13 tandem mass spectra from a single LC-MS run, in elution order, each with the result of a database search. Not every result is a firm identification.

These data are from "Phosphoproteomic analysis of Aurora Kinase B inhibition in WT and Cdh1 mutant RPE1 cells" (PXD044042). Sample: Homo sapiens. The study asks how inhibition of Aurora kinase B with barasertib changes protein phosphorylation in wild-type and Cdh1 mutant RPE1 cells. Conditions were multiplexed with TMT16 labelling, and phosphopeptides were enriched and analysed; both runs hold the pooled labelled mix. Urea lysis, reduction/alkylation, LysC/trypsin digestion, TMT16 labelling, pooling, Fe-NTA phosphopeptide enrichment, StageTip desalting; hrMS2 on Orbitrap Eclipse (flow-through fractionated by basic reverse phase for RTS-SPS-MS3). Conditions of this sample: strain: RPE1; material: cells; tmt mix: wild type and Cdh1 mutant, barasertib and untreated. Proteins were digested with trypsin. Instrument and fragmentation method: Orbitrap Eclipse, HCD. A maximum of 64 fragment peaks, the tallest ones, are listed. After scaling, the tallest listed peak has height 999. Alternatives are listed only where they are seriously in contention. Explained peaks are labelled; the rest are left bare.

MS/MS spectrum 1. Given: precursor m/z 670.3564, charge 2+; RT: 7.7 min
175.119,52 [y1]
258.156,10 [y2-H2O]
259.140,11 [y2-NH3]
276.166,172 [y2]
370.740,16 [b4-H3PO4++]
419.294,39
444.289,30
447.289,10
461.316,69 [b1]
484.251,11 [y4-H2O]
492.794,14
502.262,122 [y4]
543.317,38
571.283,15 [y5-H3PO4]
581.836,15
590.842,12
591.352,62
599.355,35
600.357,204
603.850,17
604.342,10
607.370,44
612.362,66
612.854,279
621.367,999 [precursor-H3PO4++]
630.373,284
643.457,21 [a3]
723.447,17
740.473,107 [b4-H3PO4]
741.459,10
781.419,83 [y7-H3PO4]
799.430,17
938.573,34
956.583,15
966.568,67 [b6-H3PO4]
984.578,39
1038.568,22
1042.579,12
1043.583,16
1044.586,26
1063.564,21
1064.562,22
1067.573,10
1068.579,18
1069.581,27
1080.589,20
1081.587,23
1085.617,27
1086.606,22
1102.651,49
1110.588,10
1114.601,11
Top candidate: [+304.2071]-RPLS[+79.9663]PETR, confident
Modifications: a TMTpro tag on the N-terminus and phosphorylation on S4 | Calculated mass: 1338.6982 Da | Precursor error: +0.1 ppm | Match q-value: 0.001 | From protein: Rho GTPase-activating protein 23 (ARHGAP23, Q9P227) | Order not shown by the fragments: P2-S4, P5-E6

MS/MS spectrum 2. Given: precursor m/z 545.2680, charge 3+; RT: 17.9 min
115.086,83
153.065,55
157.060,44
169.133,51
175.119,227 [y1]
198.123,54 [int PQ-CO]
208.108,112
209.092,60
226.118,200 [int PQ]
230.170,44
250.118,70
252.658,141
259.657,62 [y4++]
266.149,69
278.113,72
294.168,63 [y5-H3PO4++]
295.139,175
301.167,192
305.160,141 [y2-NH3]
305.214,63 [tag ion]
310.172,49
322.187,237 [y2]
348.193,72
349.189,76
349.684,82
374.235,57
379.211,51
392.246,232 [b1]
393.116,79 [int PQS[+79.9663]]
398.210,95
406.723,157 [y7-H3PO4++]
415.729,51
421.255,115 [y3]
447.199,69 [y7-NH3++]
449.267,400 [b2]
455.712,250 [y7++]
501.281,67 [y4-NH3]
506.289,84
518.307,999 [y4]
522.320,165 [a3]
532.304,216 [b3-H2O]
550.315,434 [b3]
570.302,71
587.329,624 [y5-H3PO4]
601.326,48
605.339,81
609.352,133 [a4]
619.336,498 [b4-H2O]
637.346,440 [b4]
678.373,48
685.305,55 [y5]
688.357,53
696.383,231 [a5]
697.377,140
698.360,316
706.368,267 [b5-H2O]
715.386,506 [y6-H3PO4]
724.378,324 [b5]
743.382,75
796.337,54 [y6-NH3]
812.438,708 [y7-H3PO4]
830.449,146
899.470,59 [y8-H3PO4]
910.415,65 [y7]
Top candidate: [+304.2071]-SGTSSPQS[+79.9663]PVFR, confident
Modifications: a TMTpro tag on the N-terminus and phosphorylation on S8 | Calculated mass: 1632.7833 Da | Precursor error: -0.7 ppm | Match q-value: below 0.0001 | From protein: Actin filament-associated protein 1 (AFAP1, Q8N556) | Order not shown by the fragments: P6-Q7

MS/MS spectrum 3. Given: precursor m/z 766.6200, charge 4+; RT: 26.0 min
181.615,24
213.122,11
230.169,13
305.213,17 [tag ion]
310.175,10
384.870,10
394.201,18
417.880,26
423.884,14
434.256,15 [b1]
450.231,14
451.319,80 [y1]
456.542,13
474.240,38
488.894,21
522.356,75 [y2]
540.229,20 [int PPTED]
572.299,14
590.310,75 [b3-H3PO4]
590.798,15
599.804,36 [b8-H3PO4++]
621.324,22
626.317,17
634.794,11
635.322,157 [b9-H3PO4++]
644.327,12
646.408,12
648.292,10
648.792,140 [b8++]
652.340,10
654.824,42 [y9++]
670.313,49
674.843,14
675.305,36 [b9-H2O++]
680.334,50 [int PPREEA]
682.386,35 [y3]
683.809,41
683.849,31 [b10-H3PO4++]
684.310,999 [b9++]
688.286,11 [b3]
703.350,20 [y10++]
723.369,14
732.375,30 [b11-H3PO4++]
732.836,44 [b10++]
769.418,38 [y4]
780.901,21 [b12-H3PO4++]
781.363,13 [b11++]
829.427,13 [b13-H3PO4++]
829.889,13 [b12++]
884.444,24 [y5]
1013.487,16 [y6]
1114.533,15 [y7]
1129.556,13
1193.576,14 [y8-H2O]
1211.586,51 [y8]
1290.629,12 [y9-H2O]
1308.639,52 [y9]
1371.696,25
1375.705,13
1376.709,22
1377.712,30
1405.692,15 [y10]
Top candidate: [+304.2071]-ESS[+79.9663]PPREEAPPPPPPTEDSC[+57.0215]AK[+304.2071], likely; else [+304.2071]-ES[+79.9663]SPPREEAPPPPPPTEDSC[+57.0215]AK[+304.2071], unlikely
The peaks do not settle the modification site.
From protein: DNA-binding protein SATB2 (SATB2, Q9UPW6)

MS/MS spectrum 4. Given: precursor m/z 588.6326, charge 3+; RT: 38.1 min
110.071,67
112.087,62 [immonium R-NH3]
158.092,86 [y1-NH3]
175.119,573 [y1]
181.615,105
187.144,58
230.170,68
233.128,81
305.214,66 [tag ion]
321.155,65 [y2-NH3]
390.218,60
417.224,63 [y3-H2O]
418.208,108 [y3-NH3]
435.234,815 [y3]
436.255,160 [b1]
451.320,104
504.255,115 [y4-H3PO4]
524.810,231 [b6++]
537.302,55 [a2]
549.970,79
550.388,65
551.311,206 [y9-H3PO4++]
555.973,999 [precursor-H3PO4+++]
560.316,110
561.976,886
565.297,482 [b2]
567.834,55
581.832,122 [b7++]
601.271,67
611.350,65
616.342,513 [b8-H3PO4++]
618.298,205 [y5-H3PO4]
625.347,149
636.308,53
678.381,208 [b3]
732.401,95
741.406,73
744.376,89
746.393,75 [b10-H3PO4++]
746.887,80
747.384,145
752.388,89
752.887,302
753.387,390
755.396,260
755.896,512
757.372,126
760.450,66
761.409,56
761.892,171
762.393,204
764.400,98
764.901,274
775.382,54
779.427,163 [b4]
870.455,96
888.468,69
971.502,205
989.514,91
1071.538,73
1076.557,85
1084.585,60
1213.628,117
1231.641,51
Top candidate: [+304.2071]-MEITIRNS[+79.9663]PYR, confident
Modifications: a TMTpro tag on the N-terminus and phosphorylation on S8 | Calculated mass: 1762.8762 Da | Precursor error: -0.1 ppm | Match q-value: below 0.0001 | Order not shown by the fragments: I5-R6, P9-Y10

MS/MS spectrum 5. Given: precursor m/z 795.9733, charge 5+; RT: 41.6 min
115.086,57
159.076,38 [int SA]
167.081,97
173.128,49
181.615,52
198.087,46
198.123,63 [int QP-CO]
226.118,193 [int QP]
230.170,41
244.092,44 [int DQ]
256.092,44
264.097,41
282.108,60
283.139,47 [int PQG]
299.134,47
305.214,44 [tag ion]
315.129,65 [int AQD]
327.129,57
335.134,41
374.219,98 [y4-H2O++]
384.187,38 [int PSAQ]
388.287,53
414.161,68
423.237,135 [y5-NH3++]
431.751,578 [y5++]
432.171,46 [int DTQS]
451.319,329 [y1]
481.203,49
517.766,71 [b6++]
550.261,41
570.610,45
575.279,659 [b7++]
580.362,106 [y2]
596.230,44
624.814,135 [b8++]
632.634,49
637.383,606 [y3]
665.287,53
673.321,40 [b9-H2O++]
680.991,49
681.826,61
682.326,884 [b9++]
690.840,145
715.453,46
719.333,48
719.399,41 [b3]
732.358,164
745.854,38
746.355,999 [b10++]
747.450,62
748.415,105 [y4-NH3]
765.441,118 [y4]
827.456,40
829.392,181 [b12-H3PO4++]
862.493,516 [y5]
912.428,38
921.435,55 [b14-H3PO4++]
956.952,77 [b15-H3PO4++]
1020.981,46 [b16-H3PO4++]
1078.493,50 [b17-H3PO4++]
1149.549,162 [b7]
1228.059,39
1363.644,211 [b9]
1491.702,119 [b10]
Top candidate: [+304.2071]-REESPMDVDQPS[+79.9663]PSAQDTQSIASDGTPQGEK[+304.2071], confident
Modifications: a TMTpro tag on the N-terminus, phosphorylation on S12 and a TMTpro tag on K31 | Calculated mass: 3974.8338 Da | Precursor error: -0.9 ppm | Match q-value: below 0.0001 | From protein: E3 ubiquitin-protein ligase HUWE1 (HUWE1, Q7Z6Z7) | Order not shown by the fragments: R1-E3, S4-M6, P11-T26

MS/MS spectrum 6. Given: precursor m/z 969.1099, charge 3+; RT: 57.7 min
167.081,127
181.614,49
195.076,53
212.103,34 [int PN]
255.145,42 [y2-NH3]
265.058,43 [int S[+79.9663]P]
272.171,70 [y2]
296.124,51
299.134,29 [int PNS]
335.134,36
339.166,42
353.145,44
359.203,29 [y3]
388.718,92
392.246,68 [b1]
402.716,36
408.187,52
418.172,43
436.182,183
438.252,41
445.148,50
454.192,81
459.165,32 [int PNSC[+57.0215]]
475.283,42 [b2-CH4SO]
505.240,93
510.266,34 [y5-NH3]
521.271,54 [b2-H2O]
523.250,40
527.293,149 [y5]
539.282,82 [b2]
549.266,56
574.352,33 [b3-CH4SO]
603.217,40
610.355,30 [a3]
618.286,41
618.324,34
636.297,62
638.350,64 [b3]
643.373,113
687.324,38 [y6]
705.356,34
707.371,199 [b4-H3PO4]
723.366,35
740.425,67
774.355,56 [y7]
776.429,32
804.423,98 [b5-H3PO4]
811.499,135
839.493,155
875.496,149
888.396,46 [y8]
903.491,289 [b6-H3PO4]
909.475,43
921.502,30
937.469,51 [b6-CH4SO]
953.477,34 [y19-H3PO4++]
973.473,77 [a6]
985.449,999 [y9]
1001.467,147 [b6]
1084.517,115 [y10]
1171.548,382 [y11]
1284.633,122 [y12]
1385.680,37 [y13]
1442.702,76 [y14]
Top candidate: [+304.2071]-SM[+15.9949]VS[+79.9663]PVPS[+79.9663]PTGTISVPNSC[+57.0215]PASPR, probable; else [+304.2071]-SM[+15.9949]VS[+79.9663]PVPSPT[+79.9663]GTISVPNSC[+57.0215]PASPR, unlikely
The peaks do not settle the modification site.
Modifications: a TMTpro tag on the N-terminus, oxidation on M2, phosphorylation on S4, phosphorylation on S8 and carbamidomethylation on C19 | Calculated mass: 2904.3125 Da | Precursor error: -1.6 ppm | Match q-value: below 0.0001 | From protein: Forkhead box protein K1 (FOXK1, P85037) | Order not shown by the fragments: S4-V6, P7-T10, P20-A21, P23-R24

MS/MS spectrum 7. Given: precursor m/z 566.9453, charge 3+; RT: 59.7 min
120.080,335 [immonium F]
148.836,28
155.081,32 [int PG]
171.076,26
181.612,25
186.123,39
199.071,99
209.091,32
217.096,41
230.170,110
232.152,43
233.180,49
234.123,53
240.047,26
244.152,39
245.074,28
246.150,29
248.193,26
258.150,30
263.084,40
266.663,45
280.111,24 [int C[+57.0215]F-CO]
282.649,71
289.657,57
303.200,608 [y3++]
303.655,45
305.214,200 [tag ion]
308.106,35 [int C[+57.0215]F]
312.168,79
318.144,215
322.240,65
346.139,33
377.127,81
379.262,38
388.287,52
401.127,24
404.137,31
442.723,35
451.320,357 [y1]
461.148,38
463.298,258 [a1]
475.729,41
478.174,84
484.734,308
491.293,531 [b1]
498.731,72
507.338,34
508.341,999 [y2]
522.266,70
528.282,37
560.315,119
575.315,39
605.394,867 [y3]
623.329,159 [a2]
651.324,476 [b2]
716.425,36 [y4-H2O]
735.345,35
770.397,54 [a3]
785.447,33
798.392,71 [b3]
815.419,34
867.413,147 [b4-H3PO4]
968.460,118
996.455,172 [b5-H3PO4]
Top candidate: [+304.2071]-WC[+57.0215]FS[+79.9663]EPGK[+304.2071], confident
Modifications: a TMTpro tag on the N-terminus, carbamidomethylation on C2, phosphorylation on S4 and a TMTpro tag on K8 | Calculated mass: 1697.8134 Da | Precursor error: +0.4 ppm | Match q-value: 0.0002 | From protein: Protein Shroom1 (SHROOM1, Q2M3G4) | Order not shown by the fragments: S4-E5

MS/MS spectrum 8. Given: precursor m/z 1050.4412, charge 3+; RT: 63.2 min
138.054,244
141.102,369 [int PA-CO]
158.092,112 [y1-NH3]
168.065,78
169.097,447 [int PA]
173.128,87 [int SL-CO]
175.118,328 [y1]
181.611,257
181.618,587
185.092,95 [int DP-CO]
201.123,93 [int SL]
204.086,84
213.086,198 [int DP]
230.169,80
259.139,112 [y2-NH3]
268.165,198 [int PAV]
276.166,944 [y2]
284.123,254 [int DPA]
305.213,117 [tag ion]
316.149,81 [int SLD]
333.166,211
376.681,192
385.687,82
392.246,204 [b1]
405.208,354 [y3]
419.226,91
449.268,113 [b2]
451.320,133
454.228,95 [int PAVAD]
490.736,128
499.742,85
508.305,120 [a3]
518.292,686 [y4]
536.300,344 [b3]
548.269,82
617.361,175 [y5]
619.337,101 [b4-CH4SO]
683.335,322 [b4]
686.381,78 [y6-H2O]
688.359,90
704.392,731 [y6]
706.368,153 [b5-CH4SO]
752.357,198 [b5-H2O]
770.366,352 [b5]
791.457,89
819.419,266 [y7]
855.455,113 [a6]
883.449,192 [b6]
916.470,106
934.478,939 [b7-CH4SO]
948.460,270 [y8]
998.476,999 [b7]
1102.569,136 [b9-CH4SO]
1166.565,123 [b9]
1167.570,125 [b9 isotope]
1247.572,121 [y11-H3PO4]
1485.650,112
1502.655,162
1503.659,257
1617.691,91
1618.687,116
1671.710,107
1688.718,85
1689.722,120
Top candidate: [+304.2071]-SGSM[+15.9949]SLDPAVADGS[+79.9663]ESET[+79.9663]EDSVLETR, possible; else [+304.2071]-SGSM[+15.9949]SLDPAVADGS[+79.9663]ES[+79.9663]ETEDSVLETR, possible
The peaks do not settle the modification site.
From protein: Ecotropic viral integration site 5 protein homolog (EVI5, O60447)

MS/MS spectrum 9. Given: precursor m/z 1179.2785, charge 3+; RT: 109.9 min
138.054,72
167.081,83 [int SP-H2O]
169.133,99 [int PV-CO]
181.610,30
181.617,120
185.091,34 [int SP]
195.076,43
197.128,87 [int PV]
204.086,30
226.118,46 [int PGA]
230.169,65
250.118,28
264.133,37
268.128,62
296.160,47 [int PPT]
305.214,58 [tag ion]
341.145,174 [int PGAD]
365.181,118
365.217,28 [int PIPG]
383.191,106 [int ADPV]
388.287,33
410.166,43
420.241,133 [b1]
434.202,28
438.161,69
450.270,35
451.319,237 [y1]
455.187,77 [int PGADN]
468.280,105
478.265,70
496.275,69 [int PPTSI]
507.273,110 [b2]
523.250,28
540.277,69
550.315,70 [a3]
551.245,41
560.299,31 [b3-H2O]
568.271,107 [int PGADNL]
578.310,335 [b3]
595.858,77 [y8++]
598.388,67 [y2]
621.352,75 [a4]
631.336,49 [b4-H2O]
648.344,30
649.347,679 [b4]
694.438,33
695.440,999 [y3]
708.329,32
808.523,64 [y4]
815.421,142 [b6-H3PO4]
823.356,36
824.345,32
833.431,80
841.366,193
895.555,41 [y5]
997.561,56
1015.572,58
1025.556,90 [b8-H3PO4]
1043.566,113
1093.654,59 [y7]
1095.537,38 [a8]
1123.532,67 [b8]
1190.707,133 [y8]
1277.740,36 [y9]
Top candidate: [+304.2071]-DSAAPS[+79.9663]PIPGADNLSADPVVSPPTSIPFK[+304.2071], possible; else [+304.2071]-DSAAPSPIPGADNLS[+79.9663]ADPVVSPPTSIPFK[+304.2071], possible; else [+304.2071]-DSAAPSPIPGADNLSADPVVS[+79.9663]PPTSIPFK[+304.2071], unlikely
The peaks do not settle the modification site.
From protein: FK506-binding protein 15 (FKBP15, Q5T1M5)

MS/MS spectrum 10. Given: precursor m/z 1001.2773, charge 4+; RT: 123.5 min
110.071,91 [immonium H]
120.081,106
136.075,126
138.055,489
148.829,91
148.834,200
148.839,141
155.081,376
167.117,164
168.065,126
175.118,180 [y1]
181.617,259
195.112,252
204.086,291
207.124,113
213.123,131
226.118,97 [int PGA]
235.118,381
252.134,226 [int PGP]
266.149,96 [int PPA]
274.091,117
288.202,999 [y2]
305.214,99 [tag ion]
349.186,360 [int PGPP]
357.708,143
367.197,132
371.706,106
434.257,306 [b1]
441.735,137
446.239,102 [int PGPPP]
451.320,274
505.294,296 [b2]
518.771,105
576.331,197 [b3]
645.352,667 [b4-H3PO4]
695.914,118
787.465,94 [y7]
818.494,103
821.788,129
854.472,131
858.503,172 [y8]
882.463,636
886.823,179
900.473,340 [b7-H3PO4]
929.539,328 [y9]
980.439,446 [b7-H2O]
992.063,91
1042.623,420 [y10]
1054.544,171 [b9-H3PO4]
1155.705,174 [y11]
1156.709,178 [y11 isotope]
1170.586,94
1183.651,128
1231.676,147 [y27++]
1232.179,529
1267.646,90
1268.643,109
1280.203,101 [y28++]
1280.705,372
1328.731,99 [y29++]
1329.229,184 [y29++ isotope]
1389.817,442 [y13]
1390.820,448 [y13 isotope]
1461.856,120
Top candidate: [+304.2071]-EAAS[+79.9663]PGTPGPPPPPPAASGPGPGAAAAPHLLAASILADLR, probable
Modifications: a TMTpro tag on the N-terminus and phosphorylation on S4 | Calculated mass: 4001.0737 Da | Precursor error: +1.6 ppm | From protein: Krueppel-like factor 16 (KLF16, Q9BXK1) | Order not shown by the fragments: S4-P11, P14-A27, P28-H29, S34-D38

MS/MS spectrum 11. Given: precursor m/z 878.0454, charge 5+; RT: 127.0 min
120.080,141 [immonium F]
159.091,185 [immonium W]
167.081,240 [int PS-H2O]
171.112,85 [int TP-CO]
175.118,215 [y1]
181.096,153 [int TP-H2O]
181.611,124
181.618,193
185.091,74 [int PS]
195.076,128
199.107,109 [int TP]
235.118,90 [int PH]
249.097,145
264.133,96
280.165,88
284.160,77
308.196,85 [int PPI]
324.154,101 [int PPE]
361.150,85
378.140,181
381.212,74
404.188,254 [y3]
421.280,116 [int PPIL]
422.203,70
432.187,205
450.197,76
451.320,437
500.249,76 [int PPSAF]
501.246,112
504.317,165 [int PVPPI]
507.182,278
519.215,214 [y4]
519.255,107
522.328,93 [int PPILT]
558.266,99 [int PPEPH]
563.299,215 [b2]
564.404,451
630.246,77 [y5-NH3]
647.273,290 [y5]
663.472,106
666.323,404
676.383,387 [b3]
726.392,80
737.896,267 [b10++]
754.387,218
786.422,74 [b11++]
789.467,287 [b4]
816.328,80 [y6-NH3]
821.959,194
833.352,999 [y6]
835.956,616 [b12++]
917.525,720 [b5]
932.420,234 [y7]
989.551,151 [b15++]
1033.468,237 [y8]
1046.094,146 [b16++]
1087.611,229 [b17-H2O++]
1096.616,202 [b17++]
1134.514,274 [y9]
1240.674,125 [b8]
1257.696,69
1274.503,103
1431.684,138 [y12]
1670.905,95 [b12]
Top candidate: [+304.2071]-EEILQPPEPHPVPPILTPS[+79.9663]PPSAFPTVTTVWQDNDR, likely; else [+304.2071]-EEILQPPEPHPVPPILTPSPPS[+79.9663]AFPTVTTVWQDNDR, unlikely; else [+304.2071]-EEILQPPEPHPVPPILT[+79.9663]PSPPSAFPTVTTVWQDNDR, unlikely
The peaks do not settle the modification site.
From protein: Tyrosine-protein phosphatase non-receptor type 12 (PTPN12, Q05209)

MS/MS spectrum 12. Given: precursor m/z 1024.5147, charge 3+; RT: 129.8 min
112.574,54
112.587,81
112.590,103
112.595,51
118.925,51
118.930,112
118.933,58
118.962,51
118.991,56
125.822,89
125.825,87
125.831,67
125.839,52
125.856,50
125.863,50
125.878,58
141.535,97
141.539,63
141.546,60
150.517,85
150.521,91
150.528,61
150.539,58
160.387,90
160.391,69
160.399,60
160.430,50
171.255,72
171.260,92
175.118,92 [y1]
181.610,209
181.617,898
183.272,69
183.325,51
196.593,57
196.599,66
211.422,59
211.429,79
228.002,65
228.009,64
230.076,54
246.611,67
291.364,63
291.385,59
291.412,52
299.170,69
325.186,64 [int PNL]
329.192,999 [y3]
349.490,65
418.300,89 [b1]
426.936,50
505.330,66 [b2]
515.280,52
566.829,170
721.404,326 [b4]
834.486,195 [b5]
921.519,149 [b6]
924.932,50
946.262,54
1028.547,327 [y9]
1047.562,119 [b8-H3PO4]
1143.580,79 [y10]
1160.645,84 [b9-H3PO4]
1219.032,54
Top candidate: [+304.2071]-LSSELSGS[+79.9663]INDLNTLDPNLLFDPGR, likely; else [+304.2071]-LSSELSGSINDLNT[+79.9663]LDPNLLFDPGR, unlikely
The peaks do not settle the modification site.
From protein: DNA-binding protein RFX7 (RFX7, Q2KHR2)

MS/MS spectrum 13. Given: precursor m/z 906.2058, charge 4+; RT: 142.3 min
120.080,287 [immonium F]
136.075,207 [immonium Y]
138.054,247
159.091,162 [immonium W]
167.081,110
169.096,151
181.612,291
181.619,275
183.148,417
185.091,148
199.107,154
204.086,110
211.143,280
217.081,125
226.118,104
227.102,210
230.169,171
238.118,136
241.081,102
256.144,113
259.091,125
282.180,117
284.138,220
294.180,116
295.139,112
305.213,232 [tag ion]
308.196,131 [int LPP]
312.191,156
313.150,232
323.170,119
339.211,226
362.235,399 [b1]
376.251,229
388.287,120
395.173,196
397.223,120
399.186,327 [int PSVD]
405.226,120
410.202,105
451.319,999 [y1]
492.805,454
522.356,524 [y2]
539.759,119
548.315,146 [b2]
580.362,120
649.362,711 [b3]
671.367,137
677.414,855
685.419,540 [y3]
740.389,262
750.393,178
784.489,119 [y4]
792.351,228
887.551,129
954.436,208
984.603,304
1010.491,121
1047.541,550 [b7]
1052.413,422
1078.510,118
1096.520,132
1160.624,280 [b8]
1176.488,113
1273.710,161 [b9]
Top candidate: [+304.2071]-GWTPSVDLLPPMS[+79.9663]PLSFDPASEEVYAK[+304.2071], possible; else [+304.2071]-GWTPSVDLLPPMSPLS[+79.9663]FDPASEEVYAK[+304.2071], unlikely; else [+304.2071]-GWTPSVDLLPPMSPLSFDPAS[+79.9663]EEVYAK[+304.2071], unlikely
The peaks do not settle the modification site.
From protein: HAUS augmin-like complex subunit 6 (HAUS6, Q7Z4H7)